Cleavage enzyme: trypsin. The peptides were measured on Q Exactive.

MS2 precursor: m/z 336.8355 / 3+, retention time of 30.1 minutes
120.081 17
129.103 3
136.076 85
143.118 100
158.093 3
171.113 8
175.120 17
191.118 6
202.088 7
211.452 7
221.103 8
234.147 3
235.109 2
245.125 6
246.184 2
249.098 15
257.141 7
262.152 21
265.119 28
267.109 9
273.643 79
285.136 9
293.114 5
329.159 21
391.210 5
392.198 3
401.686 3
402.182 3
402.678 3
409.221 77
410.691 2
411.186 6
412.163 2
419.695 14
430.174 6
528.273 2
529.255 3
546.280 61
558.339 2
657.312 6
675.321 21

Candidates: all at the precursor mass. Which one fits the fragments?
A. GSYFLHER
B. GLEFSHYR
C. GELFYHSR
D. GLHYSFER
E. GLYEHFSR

Answer: E (GLYEHFSR). b and y ions matched to peaks: 1 for A, 3 for B, 2 for C, 3 for D and 8 for E.

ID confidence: 99%
Peak identities: y1 175.12, y2 262.15, y3 409.22, y4 546.28, y4++ 273.64, y5 675.32, y6++ 419.70, b2 171.11, y1-NH3 158.09, y2-NH3 245.13, y3-H2O 391.21, y3-NH3 392.20, y4-H2O 528.27, y4-NH3 529.26, y5-H2O 657.31, y5-H2O++ 329.16, y6-H2O++ 410.69, y6-NH3++ 411.19, a2 143.12, internal-FS 235.11, internal-EH-H2O 249.10, internal-HF-CO 257.14, internal-YE-CO 265.12, internal-EH 267.11, internal-HF 285.14, internal-YE 293.11, internal-YEH-H2O 412.16, internal-YEH 430.17, Imm-F 120.08, Imm-Y 136.08